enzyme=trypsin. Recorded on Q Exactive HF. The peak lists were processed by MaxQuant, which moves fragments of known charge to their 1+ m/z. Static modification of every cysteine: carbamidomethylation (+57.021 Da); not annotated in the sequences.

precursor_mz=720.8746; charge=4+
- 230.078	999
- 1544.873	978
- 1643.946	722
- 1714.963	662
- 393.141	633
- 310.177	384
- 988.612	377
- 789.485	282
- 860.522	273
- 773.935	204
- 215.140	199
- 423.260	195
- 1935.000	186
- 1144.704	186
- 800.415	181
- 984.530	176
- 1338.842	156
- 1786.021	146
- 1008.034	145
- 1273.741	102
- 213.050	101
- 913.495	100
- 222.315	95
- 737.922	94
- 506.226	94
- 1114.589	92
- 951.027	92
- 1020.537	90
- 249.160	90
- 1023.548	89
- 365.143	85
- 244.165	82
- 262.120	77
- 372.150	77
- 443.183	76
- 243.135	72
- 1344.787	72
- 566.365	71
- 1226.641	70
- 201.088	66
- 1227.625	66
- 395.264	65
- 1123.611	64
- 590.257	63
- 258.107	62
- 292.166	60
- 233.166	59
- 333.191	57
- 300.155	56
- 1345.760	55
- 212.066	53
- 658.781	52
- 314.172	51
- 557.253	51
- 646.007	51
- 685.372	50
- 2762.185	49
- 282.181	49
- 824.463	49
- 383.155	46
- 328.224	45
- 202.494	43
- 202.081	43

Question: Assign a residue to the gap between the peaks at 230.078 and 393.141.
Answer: Peak-to-peak difference 163.063; matches tyrosine (Y), residue mass 163.063.

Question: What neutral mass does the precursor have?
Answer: Neutral mass: 2879.469 Da; formula: (m/z − 1.00728) × 4.

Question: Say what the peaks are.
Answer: 310.177 (y(2)), 423.260 (y(3)), 789.485 (y(7)), 860.522 (y(8)), 988.612 (y(9)), 1144.704 (y(11)), 1273.741 (y(12)), 1344.787 (y(13)), 1544.873 (y(15)), 1643.946 (y(16)), 1714.963 (y(17)), 1786.021 (y(18)), 951.027 (y(19)^2), 1008.034 (y(20)^2), 1114.589 (y(23)^2), 230.078 (b(2)), 393.141 (b(3)), 506.226 (b(4)), 292.166 (y(2)-18), 212.066 (b(2)-18), 213.050 (b(2)-17), 202.081 (a(2)), 365.143 (a(3)), 201.088 (AE internal), 258.107 (DAA internal), 262.120 (FGG internal), 300.155 (VAE internal), 372.150 (NDAA internal)

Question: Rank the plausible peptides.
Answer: DNYLFGGVNDAAVAEAEGVKAPAVVLYK (0.99)

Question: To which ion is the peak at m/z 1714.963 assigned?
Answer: What appears at m/z 1714.963 is y(17), namely the last 17 residues (AVAEAEGVKAPAVVLYK), charge 1+.

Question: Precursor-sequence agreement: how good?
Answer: Using the theoretical m/z of 720.8749, one obtains an error of -0.4 ppm.

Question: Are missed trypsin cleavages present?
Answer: 1, located after K20.